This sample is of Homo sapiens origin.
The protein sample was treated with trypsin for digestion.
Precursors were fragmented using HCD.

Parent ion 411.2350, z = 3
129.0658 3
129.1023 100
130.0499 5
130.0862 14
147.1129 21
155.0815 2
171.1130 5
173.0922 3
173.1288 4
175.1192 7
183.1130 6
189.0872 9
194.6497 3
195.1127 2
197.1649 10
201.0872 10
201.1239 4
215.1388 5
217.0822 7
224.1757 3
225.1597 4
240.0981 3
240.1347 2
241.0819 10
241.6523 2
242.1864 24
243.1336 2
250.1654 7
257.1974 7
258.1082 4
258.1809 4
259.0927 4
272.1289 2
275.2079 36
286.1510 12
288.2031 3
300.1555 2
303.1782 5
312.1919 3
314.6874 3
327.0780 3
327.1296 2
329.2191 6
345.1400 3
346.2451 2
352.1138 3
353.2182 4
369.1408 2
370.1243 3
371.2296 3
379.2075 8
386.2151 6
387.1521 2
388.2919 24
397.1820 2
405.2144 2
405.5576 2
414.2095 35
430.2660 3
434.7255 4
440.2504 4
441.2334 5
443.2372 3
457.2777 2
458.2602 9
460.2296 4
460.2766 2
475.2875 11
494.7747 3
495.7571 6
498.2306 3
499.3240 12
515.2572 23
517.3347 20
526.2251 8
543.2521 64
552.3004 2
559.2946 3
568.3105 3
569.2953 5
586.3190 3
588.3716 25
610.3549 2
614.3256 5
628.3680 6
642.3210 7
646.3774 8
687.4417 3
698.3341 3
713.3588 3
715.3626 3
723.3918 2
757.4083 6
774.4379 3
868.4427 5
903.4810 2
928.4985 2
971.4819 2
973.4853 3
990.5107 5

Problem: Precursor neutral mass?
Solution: Evaluating 3 × (m/z − 1.00728) gives 1230.683 Da.

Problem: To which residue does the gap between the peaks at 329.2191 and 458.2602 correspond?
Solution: The match is glutamate (E): gap 129.0411, residue mass 129.0426.

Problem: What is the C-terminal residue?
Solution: Lysine [K].

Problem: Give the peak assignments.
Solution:
129.1023 y1-H2O+
275.2079 y2+
242.1864 b2+
388.2919 y3+
147.1129 y1+
517.3347 y4+
130.0862 y1-NH3+
499.3240 y4-H2O+
458.2602 b4+
646.3774 y5+
379.2075 y6-NH3++
257.1974 y2-H2O+
250.1654 y4-H2O++
495.7571 y8++
757.4083 y6-NH3+
628.3680 y5-H2O+
329.2191 b3+
441.2334 b4-NH3+
990.5107 y8+
569.2953 b5-NH3+
258.1809 y2-NH3+
225.1597 b2-NH3+
440.2504 b4-H2O+
353.2182 int(ELK-H2O)
586.3190 b5+
443.2372 y7-H2O++
312.1919 b3-NH3+
371.2296 int(ELK)
698.3341 b6-NH3+
224.1757 b2-H2O+
430.2660 a4+
345.1400 int(SEQ)
568.3105 b5-H2O+
774.4379 y6+
715.3626 b6+
973.4853 y8-NH3+
194.6497 y3++
314.6874 y5-H2O++
903.4810 y7+
327.1296 int(SEQ-H2O)
405.5576 precursor-NH3+++
369.1408 int(EQE-H2O)
387.1521 int(EQE)
552.3004 y9++

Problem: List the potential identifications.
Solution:
1. KLSEQEELKK (99%)

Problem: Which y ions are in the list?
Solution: y1, y2, y3, y4, y5, y6, y7, y8 and y9.

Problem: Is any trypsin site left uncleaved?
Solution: The sequence shows 2: after K1 and K9.

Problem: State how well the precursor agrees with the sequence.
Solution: By calculation the m/z is 411.2346, which means an error of +1.0 ppm.